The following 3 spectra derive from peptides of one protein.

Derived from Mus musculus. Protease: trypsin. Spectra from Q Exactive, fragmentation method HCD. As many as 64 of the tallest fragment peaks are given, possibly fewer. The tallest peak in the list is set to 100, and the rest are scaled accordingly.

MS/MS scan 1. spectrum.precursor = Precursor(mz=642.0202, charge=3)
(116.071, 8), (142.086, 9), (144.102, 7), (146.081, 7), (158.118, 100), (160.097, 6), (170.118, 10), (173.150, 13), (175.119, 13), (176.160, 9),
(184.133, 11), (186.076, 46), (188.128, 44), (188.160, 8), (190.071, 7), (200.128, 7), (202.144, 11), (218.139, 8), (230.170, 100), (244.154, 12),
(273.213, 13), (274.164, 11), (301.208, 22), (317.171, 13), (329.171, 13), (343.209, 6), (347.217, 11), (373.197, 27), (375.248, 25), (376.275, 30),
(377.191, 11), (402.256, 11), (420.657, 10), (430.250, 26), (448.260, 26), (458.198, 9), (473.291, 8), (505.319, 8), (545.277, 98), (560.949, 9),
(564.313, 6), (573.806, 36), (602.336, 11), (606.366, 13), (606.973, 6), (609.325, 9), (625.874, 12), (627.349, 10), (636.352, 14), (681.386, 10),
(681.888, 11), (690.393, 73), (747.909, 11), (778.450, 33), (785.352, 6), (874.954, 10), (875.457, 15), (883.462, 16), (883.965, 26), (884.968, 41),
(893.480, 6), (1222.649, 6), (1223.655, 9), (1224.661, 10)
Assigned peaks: 376.275: y_1 | 505.319: y_2 | 606.366: y_3 | 778.450: y_5 | 893.480: y_6 | 625.874: y_7++ | 690.393: y_8++ | 747.909: y_9++ | 301.208: b_1 | 430.250: b_2 | 545.277: b_3 | 573.806: b_6++ | 609.325: b_7++ | 244.154: y_2-H2O++ | 681.386: y_8-H2O++ | 273.213: a_1 | 402.256: a_2 | 636.352: p-NH3+++ | 602.336: int. N[Deamidated]EK[TMT6plex] | 230.170: intact tag | 681.888: y_8-H2O++ isotope
Best candidate: [TMT6plex]-AEN[Deamidated]EK[TMT6plex]DATTEK[TMT6plex]
Reliability: high, 99%

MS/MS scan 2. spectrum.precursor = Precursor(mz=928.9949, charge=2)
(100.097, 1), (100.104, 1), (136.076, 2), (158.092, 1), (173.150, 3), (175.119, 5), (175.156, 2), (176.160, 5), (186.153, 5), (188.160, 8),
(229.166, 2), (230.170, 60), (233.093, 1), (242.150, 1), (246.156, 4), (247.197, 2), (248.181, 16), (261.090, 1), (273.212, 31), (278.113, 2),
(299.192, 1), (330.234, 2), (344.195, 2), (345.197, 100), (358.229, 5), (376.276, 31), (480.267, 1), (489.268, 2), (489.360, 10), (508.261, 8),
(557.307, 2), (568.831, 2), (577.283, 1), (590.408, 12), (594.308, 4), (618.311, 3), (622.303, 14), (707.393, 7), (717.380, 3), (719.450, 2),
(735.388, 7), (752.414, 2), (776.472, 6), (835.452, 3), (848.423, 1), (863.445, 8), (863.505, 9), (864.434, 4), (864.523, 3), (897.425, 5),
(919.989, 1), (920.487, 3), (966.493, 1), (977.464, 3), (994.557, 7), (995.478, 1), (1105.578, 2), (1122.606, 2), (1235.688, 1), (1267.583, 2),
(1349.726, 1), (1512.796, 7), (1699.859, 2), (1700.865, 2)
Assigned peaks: 376.276: y_1 | 489.360: y_2 | 590.408: y_3 | 719.450: y_4 | 776.472: y_5 | 863.505: y_6 | 1122.606: y_8 | 1235.688: y_9 | 1349.726: y_10 | 1512.796: y_11 | 345.197: b_1 | 508.261: b_2 | 622.303: b_3 | 735.388: b_4 | 863.445: b_5 | 1267.583: b_9 | 1105.578: y_8-NH3 | 717.380: b_4-H2O | 977.464: b_6-NH3 | 480.267: a_2 | 594.308: a_3 | 707.393: a_4 | 835.452: a_5 | 919.989: p-H2O++ | 920.487: p-NH3++ | 242.150: int. LQ | 278.113: int. YN | 136.076: imm. Y | 230.170: intact tag
Best candidate: [TMT6plex]-N[Deamidated]YNLQMSGETLK[TMT6plex]
Reliability: high, 99%

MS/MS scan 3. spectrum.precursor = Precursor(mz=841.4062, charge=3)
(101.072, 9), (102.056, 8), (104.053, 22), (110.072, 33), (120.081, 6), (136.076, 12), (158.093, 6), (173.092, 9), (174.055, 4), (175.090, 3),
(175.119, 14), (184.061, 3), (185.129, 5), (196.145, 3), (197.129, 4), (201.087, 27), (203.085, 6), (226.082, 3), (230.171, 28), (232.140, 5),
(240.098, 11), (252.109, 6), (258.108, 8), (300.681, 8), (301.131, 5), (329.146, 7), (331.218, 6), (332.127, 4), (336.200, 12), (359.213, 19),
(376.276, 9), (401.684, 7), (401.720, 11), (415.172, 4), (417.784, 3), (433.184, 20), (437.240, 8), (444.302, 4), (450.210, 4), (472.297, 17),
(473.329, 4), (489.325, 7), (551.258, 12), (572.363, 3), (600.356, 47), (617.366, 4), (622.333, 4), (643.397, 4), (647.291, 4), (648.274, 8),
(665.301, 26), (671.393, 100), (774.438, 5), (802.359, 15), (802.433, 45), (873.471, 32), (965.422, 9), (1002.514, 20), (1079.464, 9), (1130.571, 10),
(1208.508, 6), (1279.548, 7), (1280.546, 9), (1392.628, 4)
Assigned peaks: 175.119: y_1 | 232.140: y_2 | 450.210: y_3 | 551.258: y_4 | 665.301: y_5 | 802.359: y_6 | 401.684: y_6++ | 965.422: y_7 | 1079.464: y_8 | 1208.508: y_9 | 1279.548: y_10 | 1392.628: y_11 | 359.213: b_1 | 472.297: b_2 | 600.356: b_3 | 671.393: b_4 | 802.433: b_5 | 873.471: b_6 | 1002.514: b_7 | 1130.571: b_8 | 158.093: y_1-NH3 | 433.184: y_3-NH3 | 647.291: y_5-H2O | 648.274: y_5-NH3 | 331.218: a_1 | 444.302: a_2 | 572.363: a_3 | 643.397: a_4 | 774.438: a_5 | 173.092: int. AE-CO | 175.090: int. AM-CO | 185.129: int. LA | 201.087: int. AE | 203.085: int. AM | 240.098: int. EQ-H2O | 252.109: int. HN | 258.108: int. EQ | 301.131: int. YH | 329.146: int. AEQ | 332.127: int. MAE | 415.172: int. NYH | 101.072: imm. Q | 102.056: imm. E | 104.053: imm. M | 110.072: imm. H | 136.076: imm. Y | 230.171: intact tag | 1280.546: y_10 isotope
Best candidate: [TMT6plex]-ELQAMAEQLAENYHNTW[Dioxidation]GR
Reliability: fairly high, 90%

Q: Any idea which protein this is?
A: Ryanodine receptor 1 (Ryr1, E9PZQ0).